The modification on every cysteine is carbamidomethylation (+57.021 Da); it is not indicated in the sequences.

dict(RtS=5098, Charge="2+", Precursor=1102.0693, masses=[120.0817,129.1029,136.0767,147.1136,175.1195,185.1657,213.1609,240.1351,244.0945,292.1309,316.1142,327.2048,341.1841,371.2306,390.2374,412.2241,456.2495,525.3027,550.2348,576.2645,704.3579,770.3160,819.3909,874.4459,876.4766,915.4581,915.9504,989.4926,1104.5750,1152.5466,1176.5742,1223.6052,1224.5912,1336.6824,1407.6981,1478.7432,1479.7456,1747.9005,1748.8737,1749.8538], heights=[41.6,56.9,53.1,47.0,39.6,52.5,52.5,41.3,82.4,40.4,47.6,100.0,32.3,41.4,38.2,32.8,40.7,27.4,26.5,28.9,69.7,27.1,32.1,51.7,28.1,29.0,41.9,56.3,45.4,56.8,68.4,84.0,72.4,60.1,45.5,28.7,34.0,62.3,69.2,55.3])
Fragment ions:
| m/z | ion |
|---|---|
| 147.1136 | y_1 +K |
| 576.2645 | y_5 |
| 704.3579 | y_6 +K |
| 819.3909 | y_7 +D |
| 989.4926 | y_9 +GL |
| 1152.5466 | y_10 +Y |
| 1223.6052 | y_11 +A |
| 1336.6824 | y_12 +I |
| 1407.6981 | y_13 +A |
| 1478.7432 | y_14 +A |
| 1747.9005 | y_17 +PTA |
| 874.4459 | y_17^2 |
| 213.1609 | b_2 +IV |
| 327.2048 | b_3 +N |
| 456.2495 | b_4 +E |
| 129.1029 | y_1-H2O |
| 915.4581 | y_8-NH3 |
| 185.1657 | a_2 |
| 244.0945 | int NE |
| 292.1309 | int AYG |
| 341.1841 | int PTAA |
| 412.2241 | int PTAAA |
| 525.3027 | int PTAAAI |
| 136.0767 | immonium Y |
| 1479.7456 | y_14 iso1 |
Top hit: IVNEPTAAAIAYGLDKGDQEK 0.99
Modified residues: none; Monoisotopic mass: 2202.1168 Da; Precursor mass error: +3.3 ppm; Bonds covered: 13 of 20; From protein: Endoplasmic reticulum chaperone BIP (KAR2, A0A1D8PG96); Position in protein: 217-237; Species: Candida albicans; Measured neutral mass: 2202.124 Da; Order not shown by the fragments: I1-V2, P5-A7, G13-L14, G17-E20

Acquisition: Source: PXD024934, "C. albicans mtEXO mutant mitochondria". The specimen is from Candida albicans. Recorded for this sample: material: isolated mitochondria; extract: FASP trypsin digest. The digesting enzyme was trypsin. The spectra come from LTQ Orbitrap Elite, and fragmentation was by HCD.